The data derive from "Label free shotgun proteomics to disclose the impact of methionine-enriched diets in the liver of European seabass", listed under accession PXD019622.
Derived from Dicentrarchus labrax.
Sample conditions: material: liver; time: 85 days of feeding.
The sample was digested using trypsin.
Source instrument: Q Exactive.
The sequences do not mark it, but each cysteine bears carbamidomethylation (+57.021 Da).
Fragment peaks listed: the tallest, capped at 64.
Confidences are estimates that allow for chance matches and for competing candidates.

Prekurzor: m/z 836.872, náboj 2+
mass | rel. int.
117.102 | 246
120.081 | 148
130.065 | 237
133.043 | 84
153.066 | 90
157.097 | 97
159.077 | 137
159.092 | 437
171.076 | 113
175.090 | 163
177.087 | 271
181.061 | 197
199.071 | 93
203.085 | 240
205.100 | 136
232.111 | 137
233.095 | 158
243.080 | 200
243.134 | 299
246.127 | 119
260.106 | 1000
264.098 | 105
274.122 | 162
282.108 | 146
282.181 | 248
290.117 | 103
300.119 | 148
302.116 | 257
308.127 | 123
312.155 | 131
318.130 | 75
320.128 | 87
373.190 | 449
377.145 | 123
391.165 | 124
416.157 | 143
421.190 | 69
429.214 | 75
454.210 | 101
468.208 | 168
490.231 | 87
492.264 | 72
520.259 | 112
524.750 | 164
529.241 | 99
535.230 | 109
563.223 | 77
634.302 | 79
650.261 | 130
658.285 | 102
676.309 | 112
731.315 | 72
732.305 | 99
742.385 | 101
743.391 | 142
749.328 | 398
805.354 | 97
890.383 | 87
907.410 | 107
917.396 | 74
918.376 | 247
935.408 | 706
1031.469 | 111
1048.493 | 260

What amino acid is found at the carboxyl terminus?
The residue is serine (S).

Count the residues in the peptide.
14 residues long.

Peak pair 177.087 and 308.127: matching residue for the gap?
With a residue mass of 131.040, methionine (M) matches the gap of 131.040.

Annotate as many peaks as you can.
| m/z | ion |
|---|---|
| 177.087 | y2 +AS |
| 308.127 | y3 +M |
| 260.106 | b2 +VC |
| 373.190 | b3 +I |
| 520.259 | b4 +F |
| 634.302 | b5 +N |
| 749.328 | b6 +D |
| 935.408 | b7 +W |
| 1048.493 | b8 +L |
| 159.077 | y2-18 |
| 290.117 | y3-18 |
| 391.165 | y4-18 |
| 731.315 | b6-18 |
| 732.305 | b6-17 |
| 917.396 | b7-18 |
| 918.376 | b7-17 |
| 1031.469 | b8-17 |
| 232.111 | a2 |
| 492.264 | a4 |
| 907.410 | a7 |
| 175.090 | internal MA-28 |
| 203.085 | internal MA |
| 205.100 | internal TM-28 |
| 233.095 | internal TM |
| 243.134 | internal LE |
| 246.127 | internal CI-28 |
| 274.122 | internal CI |
| 300.119 | internal EST-18 |
| 302.116 | internal DW |
| 318.130 | internal EST |
| 320.128 | internal STM |
| 377.145 | internal FND |
| 416.157 | internal NDW |
| 421.190 | internal CIF |
| 429.214 | internal WLE |
| 490.231 | internal IFND |
| 529.241 | internal NDWL |
| 535.230 | internal CIFN |
| 563.223 | internal FNDW |
| 120.081 | F immonium |
| 133.043 | C(cam) immonium |
| 159.092 | W immonium |

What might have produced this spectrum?
VCIFNDWLESTMAS
Est. probability: 99%
Lower-ranked matches: none found

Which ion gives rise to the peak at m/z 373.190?
The ion b3 accounts for m/z 373.190: the first 3 residues (VCI), charge 1+.